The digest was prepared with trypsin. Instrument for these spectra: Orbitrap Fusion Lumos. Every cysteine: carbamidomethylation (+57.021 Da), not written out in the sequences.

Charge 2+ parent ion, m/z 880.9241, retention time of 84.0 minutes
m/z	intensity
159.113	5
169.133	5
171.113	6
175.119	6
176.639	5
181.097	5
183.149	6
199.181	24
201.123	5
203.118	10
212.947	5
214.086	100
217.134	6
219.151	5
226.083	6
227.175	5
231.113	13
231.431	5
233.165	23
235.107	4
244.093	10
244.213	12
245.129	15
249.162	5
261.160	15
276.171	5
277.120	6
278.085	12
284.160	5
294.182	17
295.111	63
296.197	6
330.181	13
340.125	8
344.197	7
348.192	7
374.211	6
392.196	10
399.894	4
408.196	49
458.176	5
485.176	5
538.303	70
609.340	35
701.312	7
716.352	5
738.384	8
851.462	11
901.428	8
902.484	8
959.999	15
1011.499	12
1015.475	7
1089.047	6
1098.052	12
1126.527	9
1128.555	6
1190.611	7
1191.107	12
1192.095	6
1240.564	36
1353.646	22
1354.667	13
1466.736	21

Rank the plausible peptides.
FM[+15.9949]LINDCLEAPFFK (99%)

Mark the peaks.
{"199.181": "internal LI-CO", "217.134": "internal PF-CO", "227.175": "internal LI", "231.113": "b2-CH4SO", "245.129": "internal PF", "276.171": "y2-H2O", "294.182": "y2", "295.111": "b2", "344.197": "b3-CH4SO", "374.211": "internal M[+15.9949]LI", "392.196": "internal PFF", "408.196": "b3", "538.303": "y4", "609.340": "y5", "738.384": "y6", "851.462": "y7", "1011.499": "y8", "1126.527": "y9", "1240.564": "y10", "1353.646": "y11", "1466.736": "y12"}

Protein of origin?
Sulfotransferase (EHI_090430, C4M8L9), residues 59 to 72.

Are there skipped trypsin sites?
Zero missed sites.